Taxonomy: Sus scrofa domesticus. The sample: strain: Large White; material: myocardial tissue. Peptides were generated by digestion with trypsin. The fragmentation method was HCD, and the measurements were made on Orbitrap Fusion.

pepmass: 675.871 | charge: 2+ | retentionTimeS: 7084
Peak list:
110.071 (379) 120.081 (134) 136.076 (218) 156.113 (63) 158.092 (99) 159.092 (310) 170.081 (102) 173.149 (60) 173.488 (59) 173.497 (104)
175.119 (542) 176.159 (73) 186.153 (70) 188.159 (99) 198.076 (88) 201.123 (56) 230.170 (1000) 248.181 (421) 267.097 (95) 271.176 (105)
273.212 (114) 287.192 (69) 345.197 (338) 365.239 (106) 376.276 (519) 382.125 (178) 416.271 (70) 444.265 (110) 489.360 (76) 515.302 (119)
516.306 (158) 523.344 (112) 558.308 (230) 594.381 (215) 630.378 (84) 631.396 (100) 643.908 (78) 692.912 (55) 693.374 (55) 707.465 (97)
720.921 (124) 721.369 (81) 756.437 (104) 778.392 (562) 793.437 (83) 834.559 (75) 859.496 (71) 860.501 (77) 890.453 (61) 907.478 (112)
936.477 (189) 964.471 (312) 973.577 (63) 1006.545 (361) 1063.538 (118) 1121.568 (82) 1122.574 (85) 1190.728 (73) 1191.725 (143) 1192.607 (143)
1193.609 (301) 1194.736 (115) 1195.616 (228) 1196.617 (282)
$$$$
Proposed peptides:
- [TMT6plex]-DVNYGWVIR	0.99
PTMs: a TMT 6/10/11-plex tag on the N-terminus
Elemental formula: C60[13C]4H96N15[15N]O16
Monoisotopic mass: 1349.7295 Da
Share of listed intensity explained: 47%
Residues whose order the peaks leave open: none
Ions assigned:
m/z 136.08: immonium Y
m/z 158.09: y1-NH3
m/z 159.09: immonium W
m/z 175.12: y1
m/z 230.17: whole tag
m/z 271.18: y2-NH3
m/z 345.20: b1
m/z 416.27: a2
m/z 444.27: b2
m/z 558.31: b3
m/z 630.38: y5
m/z 693.37: a4
m/z 721.37: b4
m/z 778.39: b5
m/z 793.44: y6
m/z 890.45: y7-NH3
m/z 907.48: y7
m/z 936.48: a6
m/z 964.47: b6
m/z 1006.55: y8
m/z 1063.54: b7